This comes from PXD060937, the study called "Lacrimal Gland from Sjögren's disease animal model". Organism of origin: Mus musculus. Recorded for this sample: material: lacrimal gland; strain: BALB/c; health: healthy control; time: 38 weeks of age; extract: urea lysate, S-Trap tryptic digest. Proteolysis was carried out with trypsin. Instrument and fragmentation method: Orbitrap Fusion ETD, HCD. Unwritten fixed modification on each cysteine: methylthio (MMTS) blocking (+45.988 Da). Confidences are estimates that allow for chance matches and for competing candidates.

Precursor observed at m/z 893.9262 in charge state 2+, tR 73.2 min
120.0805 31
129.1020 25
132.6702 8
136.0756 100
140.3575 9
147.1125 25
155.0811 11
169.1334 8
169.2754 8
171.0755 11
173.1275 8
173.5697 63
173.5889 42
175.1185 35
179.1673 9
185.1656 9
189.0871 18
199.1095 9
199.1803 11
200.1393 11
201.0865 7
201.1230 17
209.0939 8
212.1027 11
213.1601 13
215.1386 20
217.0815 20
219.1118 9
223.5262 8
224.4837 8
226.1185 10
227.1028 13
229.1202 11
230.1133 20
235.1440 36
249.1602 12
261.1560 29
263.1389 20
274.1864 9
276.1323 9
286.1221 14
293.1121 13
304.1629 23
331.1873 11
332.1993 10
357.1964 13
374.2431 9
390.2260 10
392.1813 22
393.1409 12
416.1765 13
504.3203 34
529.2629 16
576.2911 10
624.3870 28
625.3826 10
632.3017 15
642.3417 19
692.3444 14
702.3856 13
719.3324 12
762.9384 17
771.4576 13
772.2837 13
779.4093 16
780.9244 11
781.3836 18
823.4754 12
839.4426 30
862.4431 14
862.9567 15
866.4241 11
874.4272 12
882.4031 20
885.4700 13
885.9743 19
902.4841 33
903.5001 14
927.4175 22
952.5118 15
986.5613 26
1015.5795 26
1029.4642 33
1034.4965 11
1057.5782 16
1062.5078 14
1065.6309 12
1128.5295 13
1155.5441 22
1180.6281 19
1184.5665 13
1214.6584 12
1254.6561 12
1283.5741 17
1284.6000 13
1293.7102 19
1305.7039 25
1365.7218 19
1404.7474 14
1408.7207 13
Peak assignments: 147.1125: y1 +K; 261.1560: y2 +N; 374.2431: y3 +I; 624.3870: y5 +HL; 771.4576: y6 +F; 902.4841: y7 +M; 1015.5795: y8 +I; 217.0815: b2 +TD; 772.2837: b6; 129.1020: y1-H2O; 885.4700: y7-NH3; 189.0871: a2; 393.1409: internal-YDN; 416.1765: internal-MFH; 529.2629: internal-IMFH; 120.0805: imm F; 136.0756: imm Y
Top candidate: TDYDNYIMFHLINK
Confidence: near certain
PTMs: none
Elemental formula: C82H119N19O24S
Calculated mass: 1785.8396 Da
Error: -1.0 ppm
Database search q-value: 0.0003
Protein's organism: Mus musculus
Observed mass: 1785.838 Da